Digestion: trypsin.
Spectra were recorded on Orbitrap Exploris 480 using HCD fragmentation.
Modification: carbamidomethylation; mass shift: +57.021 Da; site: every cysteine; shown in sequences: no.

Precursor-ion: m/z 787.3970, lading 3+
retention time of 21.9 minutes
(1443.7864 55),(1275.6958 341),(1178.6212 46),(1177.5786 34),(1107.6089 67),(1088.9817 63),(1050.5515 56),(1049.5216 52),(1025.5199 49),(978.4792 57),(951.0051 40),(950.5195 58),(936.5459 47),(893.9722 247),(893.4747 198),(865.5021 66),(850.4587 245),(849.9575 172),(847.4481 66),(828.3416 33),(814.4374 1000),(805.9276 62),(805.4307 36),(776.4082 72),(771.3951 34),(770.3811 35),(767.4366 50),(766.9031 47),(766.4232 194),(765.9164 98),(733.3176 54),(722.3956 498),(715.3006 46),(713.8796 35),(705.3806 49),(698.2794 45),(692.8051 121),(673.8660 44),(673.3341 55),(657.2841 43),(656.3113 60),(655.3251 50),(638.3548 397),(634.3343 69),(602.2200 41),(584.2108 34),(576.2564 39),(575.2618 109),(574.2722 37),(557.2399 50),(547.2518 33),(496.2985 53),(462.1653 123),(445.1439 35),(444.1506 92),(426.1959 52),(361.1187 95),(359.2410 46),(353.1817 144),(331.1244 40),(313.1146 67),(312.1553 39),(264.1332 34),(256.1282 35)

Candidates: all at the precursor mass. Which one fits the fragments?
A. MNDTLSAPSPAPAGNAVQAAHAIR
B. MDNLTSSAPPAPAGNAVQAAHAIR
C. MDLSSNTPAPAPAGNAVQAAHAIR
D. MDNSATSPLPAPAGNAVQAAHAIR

A = MNDTLSAPSPAPAGNAVQAAHAIR. Matched b and y ion counts: 18 for A, 15 for B, 12 for C and 13 for D.

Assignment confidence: almost certain
Labelled peaks:
359.2410	y(3)
496.2985	y(4)
766.4232	y(7)
865.5021	y(8)
936.5459	y(9)
1107.6089	y(11)
1275.6958	y(13)
638.3548	y(13)^2
673.8660	y(14)^2
1443.7864	y(15)
722.3956	y(15)^2
765.9164	y(16)^2
814.4374	y(17)^2
849.9575	y(18)^2
893.4747	y(19)^2
361.1187	b(3)
462.1653	b(4)
733.3176	b(7)
713.8796	y(15)-17^2
805.4307	y(17)-18^2
805.9276	y(17)-17^2
444.1506	b(4)-18
445.1439	b(4)-17
557.2399	b(5)-18
715.3006	b(7)-18
256.1282	internal-SAP
313.1146	internal-NDT-18
331.1244	internal-NDT
353.1817	internal-APSP
850.4587	y(18)^2 13C
893.9722	y(19)^2 13C